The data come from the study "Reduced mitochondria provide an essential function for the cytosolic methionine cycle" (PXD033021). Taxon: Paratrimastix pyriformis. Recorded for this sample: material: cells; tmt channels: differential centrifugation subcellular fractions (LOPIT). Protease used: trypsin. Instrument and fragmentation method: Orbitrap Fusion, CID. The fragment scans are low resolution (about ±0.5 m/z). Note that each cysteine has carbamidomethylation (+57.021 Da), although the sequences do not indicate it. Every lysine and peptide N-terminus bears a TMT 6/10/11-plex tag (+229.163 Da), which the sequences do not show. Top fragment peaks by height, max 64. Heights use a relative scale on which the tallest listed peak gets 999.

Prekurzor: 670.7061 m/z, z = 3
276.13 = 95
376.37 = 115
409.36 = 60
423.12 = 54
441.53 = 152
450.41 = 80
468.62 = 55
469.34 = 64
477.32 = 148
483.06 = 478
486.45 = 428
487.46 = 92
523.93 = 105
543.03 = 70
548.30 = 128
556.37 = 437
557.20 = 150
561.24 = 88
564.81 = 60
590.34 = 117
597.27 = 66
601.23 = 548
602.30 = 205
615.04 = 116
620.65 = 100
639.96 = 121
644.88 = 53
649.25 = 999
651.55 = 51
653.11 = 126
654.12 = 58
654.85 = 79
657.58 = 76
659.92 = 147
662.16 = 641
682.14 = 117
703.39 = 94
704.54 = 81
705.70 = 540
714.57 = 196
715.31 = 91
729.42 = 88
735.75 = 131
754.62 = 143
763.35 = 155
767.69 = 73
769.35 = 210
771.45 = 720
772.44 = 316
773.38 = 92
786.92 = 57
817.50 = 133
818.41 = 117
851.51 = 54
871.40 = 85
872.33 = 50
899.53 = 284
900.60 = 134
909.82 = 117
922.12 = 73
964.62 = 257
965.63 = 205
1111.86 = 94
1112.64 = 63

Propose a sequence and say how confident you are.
{"NVFLNFFQGIDPTLR": "very high, 99%"}

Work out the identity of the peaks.
y8^2 450.41, y4-NH3 469.34, y4 486.45, y4 iso1 487.46, y9^2 523.93, b7^2 556.37, b3 590.34, y10^2 597.27, y5 601.23, y5 iso1 602.30, b8^2 620.65, b9-H2O^2 639.96, b9^2 649.25, b4 703.39, b10^2 705.70, y6 714.57, y7 771.45, y7 iso1 772.44, b5 817.50, y8 899.53, y8 iso1 900.60, b6 964.62

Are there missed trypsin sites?
No missed sites.

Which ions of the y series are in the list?
y4, y5, y6, y7, y8, y9 and y10.

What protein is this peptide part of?
Uncharacterized protein (PAPYR_5842, A0ABQ8UM70), residues 14 to 28.